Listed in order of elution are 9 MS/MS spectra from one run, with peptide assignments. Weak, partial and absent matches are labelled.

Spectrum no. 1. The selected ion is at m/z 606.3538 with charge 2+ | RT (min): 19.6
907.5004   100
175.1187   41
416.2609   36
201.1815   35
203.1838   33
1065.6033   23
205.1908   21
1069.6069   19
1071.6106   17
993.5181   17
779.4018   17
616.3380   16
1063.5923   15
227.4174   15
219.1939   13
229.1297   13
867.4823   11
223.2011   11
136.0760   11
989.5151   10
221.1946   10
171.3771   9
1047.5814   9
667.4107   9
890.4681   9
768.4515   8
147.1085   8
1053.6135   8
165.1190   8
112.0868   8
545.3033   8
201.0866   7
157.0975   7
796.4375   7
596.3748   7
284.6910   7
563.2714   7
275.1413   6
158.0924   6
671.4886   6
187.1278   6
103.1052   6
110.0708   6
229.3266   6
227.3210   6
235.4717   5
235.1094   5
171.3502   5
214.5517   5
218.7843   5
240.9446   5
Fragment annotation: y1 at 175.1187, y4 at 416.2609, y5 at 545.3033, y6 at 616.3380, y7 at 779.4018, b2 at 596.3748, b3 at 667.4107, b4 at 796.4375, b5 at 867.4823, y1-NH3 at 158.0924, y2-NH3 at 229.1297, a4 at 768.4515, immonium R-NH3 at 112.0868, immonium Y at 136.0760
Candidate sequences: {"(itraq8)-KYAEAVAR": "70%", "K(itraq8)YAEAVAR": "15%"}
Too few site-determining ions to place the modification firmly.

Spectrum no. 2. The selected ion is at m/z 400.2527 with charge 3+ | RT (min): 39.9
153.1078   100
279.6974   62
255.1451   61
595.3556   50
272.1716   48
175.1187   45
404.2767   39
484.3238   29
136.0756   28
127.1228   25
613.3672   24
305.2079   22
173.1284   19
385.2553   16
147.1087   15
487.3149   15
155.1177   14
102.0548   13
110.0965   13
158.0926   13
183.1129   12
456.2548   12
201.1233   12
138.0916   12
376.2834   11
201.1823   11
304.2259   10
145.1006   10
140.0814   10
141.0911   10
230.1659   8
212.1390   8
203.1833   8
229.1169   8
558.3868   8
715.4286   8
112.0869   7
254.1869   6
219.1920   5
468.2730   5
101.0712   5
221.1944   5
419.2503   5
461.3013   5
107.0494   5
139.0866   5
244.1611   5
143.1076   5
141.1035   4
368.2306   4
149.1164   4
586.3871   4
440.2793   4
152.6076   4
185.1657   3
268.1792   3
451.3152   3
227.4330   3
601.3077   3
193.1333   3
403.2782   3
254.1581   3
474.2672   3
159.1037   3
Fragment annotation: y1 at 175.1187, y2 at 272.1716, y3 at 385.2553, y3 2+ at 193.1333, y4 at 484.3238, y5 at 613.3672, b1 at 404.2767, b2 at 487.3149, b3 at 586.3871, b4 at 715.4286, y1-NH3 at 158.0926, y2-NH3 at 255.1451, y3-NH3 at 368.2306, y5-H2O at 595.3556, a1 at 376.2834, a3 at 558.3868, internal-T(-h2o)V-CO at 155.1177, internal-T(-h2o)V at 183.1129, internal-VE-CO at 201.1233, internal-VE at 229.1169, immonium E at 102.0548, immonium R-NH3 at 112.0869
Candidate sequences: {"(itraq8)-VT(-h2o)VEVIPR": "90%"}
Molecular formula: C48[13C]7H95N14[15N]O14; Mass error: -2.1 ppm

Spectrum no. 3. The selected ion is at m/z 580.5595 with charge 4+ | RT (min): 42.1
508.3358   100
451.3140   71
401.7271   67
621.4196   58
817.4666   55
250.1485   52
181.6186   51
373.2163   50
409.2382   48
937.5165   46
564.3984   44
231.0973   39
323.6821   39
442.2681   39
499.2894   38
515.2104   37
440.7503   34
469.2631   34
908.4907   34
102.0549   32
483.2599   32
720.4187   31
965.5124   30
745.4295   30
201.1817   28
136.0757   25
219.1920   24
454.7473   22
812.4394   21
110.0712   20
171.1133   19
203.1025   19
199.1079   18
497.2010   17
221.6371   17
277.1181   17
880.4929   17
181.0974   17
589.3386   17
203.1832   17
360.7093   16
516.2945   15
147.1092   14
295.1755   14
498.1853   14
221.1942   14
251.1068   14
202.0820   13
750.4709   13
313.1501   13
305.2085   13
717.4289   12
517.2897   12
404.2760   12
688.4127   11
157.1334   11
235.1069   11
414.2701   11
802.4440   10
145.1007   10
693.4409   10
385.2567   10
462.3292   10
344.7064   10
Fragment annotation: y1 at 451.3140, y2 at 564.3984, y3 at 693.4409, b1 at 499.2894, b1 2+ at 250.1485, b2 2+ at 323.6821, b3 at 745.4295, b3 2+ at 373.2163, b4 at 802.4440, b4 2+ at 401.7271, b5 at 965.5124, b5 2+ at 483.2599, y5-H2O at 937.5165, y5-H2O 2+ at 469.2631, a3 at 717.4289, internal-PTN at 313.1501, internal-PTNSD at 515.2104, immonium E at 102.0549, immonium H at 110.0712, immonium Y at 136.0757, whole tag at 305.2085
Candidate sequences: {"(itraq8)-H(cam)FVGYPTNSDFELK(itraq8)": "55%", "(itraq8)-HFVGYPTNSD(cam)FELK(itraq8)": "10%"}
Too few site-determining ions to place the modification firmly.

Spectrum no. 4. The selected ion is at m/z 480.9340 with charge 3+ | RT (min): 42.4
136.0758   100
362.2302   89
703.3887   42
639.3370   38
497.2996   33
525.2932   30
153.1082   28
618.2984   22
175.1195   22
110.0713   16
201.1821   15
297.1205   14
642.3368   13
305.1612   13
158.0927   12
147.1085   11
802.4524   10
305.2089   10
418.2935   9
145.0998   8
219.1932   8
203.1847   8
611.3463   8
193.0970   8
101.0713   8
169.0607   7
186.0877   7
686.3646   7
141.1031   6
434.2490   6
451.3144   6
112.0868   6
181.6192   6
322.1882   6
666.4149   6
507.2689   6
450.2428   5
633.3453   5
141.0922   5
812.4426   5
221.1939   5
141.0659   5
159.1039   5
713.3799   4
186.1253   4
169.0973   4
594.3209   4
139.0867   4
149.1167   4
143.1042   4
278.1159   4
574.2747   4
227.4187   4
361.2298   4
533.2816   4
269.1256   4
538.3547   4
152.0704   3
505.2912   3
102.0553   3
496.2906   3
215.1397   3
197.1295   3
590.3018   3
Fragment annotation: y1 at 175.1195, y2 at 322.1882, y3 at 450.2428, y4 at 507.2689, y5 at 590.3018, y6 at 703.3887, y7 at 802.4524, b1 at 362.2302, b2 at 525.2932, b3 at 639.3370, y1-NH3 at 158.0927, y2-NH3 at 305.1612, y6-NH3 at 686.3646, a2 at 497.2996, a3 at 611.3463, internal-T(-h2o)G at 141.0659, internal-GQ at 186.0877, internal-LT(-h2o) at 197.1295, internal-T(-h2o)GQ at 269.1256, immonium Q at 101.0713, immonium R-NH3 at 112.0868, immonium Y at 136.0758, whole tag at 305.2089
Candidate sequences: {"(itraq8)-GYNVLT(-h2o)GQFR": "90%"}
Molecular formula: C59[13C]7H101N18[15N]O17; Mass error: -1.8 ppm

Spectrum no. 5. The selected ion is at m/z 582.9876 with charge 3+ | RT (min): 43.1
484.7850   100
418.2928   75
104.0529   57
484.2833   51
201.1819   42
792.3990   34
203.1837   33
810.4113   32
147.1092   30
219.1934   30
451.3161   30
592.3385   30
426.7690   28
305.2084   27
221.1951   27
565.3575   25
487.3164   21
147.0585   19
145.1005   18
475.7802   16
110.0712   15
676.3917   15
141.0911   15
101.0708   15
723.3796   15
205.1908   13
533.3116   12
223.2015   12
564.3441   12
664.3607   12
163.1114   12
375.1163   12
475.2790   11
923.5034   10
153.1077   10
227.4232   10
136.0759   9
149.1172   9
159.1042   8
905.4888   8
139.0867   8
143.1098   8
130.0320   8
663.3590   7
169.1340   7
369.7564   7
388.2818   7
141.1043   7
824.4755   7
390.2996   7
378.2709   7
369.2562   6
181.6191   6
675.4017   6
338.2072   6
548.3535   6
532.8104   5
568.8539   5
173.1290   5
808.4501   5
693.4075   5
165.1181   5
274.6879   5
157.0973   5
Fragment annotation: y1 at 451.3161, y2 at 565.3575, y3 at 693.4075, b1 at 418.2928, b2 at 592.3385, b3 at 723.3796, b4 at 810.4113, b5 at 923.5034, y3-H2O at 675.4017, y3-NH3 at 676.3917, b4-H2O at 792.3990, b5-H2O at 905.4888, a1 at 390.2996, a2 at 564.3441, immonium Q at 101.0708, immonium M at 104.0529, whole tag at 305.2084
Candidate sequences: {"(itraq8)-LC(pam)MSLMQNK(itraq8)": "90%"}
Molecular formula: C60[13C]14H131N19[15N]2O20S3; Mass error: -2.4 ppm

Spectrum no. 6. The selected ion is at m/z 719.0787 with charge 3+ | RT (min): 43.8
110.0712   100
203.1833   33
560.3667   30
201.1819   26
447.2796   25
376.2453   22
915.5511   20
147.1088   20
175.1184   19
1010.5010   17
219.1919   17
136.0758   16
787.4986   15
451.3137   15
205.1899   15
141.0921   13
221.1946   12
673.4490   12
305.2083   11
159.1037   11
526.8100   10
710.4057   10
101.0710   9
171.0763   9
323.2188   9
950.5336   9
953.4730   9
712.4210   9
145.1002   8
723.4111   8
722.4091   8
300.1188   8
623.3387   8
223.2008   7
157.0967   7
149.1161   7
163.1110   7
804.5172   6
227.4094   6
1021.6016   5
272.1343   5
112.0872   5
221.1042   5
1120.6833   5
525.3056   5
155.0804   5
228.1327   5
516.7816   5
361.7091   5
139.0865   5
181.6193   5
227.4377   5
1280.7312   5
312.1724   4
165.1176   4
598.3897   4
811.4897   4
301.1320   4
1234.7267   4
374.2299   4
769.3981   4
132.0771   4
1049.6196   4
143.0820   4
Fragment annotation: y1 at 451.3137, y2 at 598.3897, y3 at 712.4210, y4 at 811.4897, b1 at 376.2453, b2 at 447.2796, b3 at 560.3667, b4 at 673.4490, b5 at 787.4986, b6 at 915.5511, b7 2+ at 526.8100, immonium Q at 101.0710, immonium H at 110.0712, immonium Y at 136.0758, whole tag at 305.2083
Candidate sequences: {"(itraq8)-AALLNQHYQVNFK(itraq8) with an M+1 precursor": "98%"}
Molecular formula: C85[13C]14H156N26[15N]2O25

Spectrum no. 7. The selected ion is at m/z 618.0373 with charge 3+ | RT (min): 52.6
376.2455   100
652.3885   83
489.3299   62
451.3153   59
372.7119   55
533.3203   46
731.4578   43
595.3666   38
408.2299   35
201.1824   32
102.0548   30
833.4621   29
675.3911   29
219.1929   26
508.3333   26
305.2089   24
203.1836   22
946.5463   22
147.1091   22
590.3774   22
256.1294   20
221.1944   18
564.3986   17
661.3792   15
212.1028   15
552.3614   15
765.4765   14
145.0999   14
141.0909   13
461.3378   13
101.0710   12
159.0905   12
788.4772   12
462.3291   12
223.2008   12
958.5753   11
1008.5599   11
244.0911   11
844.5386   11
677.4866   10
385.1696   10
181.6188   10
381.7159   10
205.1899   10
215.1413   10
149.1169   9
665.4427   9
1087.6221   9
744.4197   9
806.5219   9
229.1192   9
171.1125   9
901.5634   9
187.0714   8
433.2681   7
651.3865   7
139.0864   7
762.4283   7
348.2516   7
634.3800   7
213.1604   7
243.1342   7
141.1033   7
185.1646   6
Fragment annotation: no assignments
Candidate sequences: unidentified

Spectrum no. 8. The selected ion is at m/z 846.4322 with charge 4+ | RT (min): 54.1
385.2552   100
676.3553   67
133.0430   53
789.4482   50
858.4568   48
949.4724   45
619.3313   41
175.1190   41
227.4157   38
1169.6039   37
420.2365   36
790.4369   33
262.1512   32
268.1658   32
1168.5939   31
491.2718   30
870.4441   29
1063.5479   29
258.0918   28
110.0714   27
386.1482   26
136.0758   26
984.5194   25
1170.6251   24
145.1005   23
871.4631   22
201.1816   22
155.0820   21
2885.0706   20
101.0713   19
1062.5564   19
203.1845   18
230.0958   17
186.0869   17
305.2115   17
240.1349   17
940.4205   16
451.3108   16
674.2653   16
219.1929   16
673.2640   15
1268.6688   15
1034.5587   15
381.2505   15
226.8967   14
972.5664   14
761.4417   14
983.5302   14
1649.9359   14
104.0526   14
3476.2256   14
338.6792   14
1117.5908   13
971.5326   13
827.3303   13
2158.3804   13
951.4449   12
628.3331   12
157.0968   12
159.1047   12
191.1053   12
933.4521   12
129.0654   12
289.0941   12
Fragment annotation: y1 at 175.1190, y3 at 385.2552, y5 at 628.3331, y7 at 870.4441, y8 at 983.5302, y10 at 1169.6039, y11 at 1268.6688, b1 at 420.2365, b2 at 491.2718, b3 at 619.3313, b4 at 676.3553, b5 at 789.4482, b6 at 949.4724, b7 at 1062.5564, a5 at 761.4417, a7 at 1034.5587, internal-PGL at 268.1658, internal-PGLL at 381.2505, internal-PC(cam)Q at 386.1482, internal-PC(cam)QTGE at 673.2640, immonium Q at 101.0713, immonium C(cam) at 133.0430, whole tag at 305.2115
Candidate sequences: {"(itraq8)-DAQGLC(cam)IPC(cam)QTGEPGLLVGQ(deam)INQQDPLR": "55%", "(itraq8)-DAQGLC(cam)IPC(cam)QTGEPGLLVGQINQQDPLR with an M+1 precursor": "30%"}
A deamidated peptide is hard to tell from a heavier isotope of the unmodified one.

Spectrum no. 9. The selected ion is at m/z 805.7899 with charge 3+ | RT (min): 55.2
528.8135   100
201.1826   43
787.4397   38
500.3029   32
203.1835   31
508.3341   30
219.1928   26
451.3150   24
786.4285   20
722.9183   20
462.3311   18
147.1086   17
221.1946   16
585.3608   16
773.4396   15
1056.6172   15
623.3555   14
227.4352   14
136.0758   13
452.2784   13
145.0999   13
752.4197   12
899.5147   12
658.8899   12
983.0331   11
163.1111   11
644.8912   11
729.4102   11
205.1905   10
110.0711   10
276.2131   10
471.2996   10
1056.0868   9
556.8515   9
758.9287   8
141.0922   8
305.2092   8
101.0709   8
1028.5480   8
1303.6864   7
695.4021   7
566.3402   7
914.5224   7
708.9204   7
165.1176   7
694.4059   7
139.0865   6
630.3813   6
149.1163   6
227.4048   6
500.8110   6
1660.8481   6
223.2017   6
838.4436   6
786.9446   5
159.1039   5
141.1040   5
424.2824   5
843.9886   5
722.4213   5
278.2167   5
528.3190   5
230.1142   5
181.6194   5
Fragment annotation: y1 at 451.3150, y2 at 623.3555, y3 at 786.4285, y4 at 899.5147, y5 at 1028.5480, y7 at 1303.6864, b1 at 452.2784, b3 2+ at 500.3029, b4 2+ at 556.8515, b5 2+ at 630.3813, b6 2+ at 694.4059, b7 2+ at 758.9287, b10 2+ at 983.0331, a1 at 424.2824, immonium Q at 101.0709, immonium Y at 136.0758, whole tag at 305.2092
Candidate sequences: {"(itraq8)-FK(itraq8)DIFQEIYD(cam)K(itraq8)": "45%", "(itraq8)-FK(itraq8)D(cam)IFQEIYDK(itraq8)": "25%"}
Too few site-determining ions to place the modification firmly.

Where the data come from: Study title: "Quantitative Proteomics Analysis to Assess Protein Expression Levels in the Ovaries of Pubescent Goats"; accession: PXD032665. Derived from Capra hircus. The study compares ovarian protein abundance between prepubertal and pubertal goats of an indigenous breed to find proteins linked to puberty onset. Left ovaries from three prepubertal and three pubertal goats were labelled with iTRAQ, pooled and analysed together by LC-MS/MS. Sample conditions: strain: Anhui white goat; material: ovary; itraq mix: prepubertal and pubertal ovaries. Proteins were subjected to digestion with trypsin. MS/MS acquired on Q Exactive HF.